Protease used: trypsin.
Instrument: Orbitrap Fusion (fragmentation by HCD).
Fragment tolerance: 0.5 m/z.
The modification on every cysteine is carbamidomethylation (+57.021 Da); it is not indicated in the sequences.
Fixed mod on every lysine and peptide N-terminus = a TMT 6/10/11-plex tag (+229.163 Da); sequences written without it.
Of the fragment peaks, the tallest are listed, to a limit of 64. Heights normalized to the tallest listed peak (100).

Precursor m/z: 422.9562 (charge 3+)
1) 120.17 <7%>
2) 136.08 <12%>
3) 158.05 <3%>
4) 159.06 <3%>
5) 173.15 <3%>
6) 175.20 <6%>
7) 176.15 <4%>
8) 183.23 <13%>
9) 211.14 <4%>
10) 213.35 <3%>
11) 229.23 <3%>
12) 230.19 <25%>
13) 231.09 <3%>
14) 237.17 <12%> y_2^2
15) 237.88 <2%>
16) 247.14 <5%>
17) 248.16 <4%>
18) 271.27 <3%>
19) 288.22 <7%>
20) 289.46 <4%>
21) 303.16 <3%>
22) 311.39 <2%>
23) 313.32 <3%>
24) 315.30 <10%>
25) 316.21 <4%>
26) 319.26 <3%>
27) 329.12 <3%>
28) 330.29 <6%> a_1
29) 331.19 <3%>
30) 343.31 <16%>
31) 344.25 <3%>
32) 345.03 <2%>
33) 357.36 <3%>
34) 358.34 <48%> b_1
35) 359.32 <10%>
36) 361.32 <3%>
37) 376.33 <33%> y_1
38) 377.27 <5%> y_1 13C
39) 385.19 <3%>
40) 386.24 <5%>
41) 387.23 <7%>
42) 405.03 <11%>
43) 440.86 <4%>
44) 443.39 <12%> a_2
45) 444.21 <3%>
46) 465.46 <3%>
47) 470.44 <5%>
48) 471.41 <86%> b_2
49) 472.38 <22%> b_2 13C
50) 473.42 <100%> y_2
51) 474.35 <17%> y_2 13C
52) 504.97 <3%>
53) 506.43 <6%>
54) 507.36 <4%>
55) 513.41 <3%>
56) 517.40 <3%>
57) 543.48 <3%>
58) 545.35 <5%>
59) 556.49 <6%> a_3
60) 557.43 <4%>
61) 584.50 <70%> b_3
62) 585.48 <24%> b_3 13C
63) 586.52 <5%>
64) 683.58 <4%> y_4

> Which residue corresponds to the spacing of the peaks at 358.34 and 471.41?
Peak-to-peak difference 113.07; matches leucine or isoleucine (L/I), residue mass 113.08.

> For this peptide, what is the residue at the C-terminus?
Lysine (K).

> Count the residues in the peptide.
The peptide is 7 residues long.

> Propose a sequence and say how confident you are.
QLLPLPK
Estimated confidence: fairly high, 85%
Close rivals: QLLPIPK (very low, 15%)

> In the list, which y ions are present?
y1, y2 and y4.

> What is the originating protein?
Mediator of RNA polymerase II transcription subunit 12 (MED12, Q93074), residues 1637 to 1643; the same sequence is also encoded elsewhere (other genes: 2).

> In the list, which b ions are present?
b1, b2 and b3.

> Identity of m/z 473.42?
The annotation at m/z 473.42 is y_2, which stands for the last 2 residues (PK), charge 1+.